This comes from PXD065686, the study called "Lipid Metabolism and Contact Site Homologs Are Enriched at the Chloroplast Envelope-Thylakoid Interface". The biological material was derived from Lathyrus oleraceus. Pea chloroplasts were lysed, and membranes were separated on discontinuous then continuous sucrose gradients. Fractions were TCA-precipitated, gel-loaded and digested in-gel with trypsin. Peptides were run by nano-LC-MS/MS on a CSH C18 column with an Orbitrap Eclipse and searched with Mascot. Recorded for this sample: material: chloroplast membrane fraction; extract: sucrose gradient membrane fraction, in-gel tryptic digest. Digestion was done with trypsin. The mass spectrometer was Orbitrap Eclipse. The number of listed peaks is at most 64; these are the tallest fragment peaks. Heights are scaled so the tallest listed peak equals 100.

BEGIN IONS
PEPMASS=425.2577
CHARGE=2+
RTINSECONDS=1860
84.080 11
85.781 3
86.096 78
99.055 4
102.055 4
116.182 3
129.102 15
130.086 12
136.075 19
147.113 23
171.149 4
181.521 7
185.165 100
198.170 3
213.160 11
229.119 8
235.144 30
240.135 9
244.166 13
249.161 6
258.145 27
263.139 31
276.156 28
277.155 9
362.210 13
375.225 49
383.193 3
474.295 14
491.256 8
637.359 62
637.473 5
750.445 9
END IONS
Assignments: y1 +K at 147.11; y2 +E at 276.16; y3 +V at 375.23; y4 +V at 474.30; y5 +Y at 637.36; y6 +I at 750.45; b2 +VI at 213.16; y1-H2O at 129.10; y1-NH3 at 130.09; y2-H2O at 258.15; a2 at 185.17; int. VE at 229.12; int. YV-CO at 235.14; int. IY-CO at 249.16; int. YV at 263.14; int. IY at 277.16; int. YVV at 362.21; K-NH3 immonium at 84.08; L/I immonium at 86.10; E immonium at 102.06; Y immonium at 136.08
Peptide: VIYVVEK (very strong)
Mods: none
Monoisotopic mass: 848.5008 Da
Matched intensity: 90%
Backbone bonds with an ion: 6 of 6
Neutral mass: 848.501 Da